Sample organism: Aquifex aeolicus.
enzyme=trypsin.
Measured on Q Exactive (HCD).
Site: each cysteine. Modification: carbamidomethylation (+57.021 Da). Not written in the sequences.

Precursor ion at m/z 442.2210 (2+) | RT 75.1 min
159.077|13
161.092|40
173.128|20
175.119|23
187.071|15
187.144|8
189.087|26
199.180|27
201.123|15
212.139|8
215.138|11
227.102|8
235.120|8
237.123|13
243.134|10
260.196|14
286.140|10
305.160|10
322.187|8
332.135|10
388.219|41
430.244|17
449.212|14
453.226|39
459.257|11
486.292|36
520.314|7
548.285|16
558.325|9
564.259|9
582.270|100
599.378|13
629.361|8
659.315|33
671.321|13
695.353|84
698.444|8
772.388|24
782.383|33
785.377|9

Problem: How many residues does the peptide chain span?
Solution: Residues: 7.

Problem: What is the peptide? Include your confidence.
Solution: TSIEMFR (0.99)

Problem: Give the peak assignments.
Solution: 175.119: y1; 322.187: y2; 453.226: y3; 582.270: y4; 695.353: y5; 782.383: y6; 189.087: b2; 305.160: y2-NH3; 564.259: y4-H2O; 161.092: a2; 173.128: internal SI-CO; 201.123: internal SI; 215.138: internal IE-CO; 243.134: internal IE

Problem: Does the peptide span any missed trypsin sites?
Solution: No missed cleavages.